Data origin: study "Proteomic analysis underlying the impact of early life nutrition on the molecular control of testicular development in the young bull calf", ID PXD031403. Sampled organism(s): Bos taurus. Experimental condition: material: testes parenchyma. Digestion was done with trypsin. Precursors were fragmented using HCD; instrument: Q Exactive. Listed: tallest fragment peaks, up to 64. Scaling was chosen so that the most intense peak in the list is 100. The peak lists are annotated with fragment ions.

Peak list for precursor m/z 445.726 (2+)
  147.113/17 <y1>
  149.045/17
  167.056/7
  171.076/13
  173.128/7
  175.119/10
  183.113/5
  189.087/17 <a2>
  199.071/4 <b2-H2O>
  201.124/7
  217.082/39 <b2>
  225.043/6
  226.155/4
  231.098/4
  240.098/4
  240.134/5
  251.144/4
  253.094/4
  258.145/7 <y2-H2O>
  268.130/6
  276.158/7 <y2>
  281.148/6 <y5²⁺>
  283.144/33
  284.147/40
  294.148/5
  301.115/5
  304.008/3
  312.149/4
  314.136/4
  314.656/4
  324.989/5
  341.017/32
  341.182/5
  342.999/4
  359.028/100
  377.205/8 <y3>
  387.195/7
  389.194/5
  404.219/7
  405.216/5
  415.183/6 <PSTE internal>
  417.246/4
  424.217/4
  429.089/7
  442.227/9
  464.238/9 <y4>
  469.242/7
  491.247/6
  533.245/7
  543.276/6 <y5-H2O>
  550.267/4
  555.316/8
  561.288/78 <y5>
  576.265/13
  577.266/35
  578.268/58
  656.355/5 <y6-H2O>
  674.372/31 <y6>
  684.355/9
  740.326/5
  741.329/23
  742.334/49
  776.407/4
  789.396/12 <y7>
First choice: TDLPSTEK
Probability correct: 99%
Competing matches: -
PTMs: none; Chemical formula: C37H63N9O16; Bonds covered: 7 of 7; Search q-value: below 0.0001; Source protein: GrpE protein homolog 1, mitochondrial (GRPEL1, Q3SZC1); Position in protein: 51-58; Species: Bos taurus; Measured neutral mass: 889.437 Da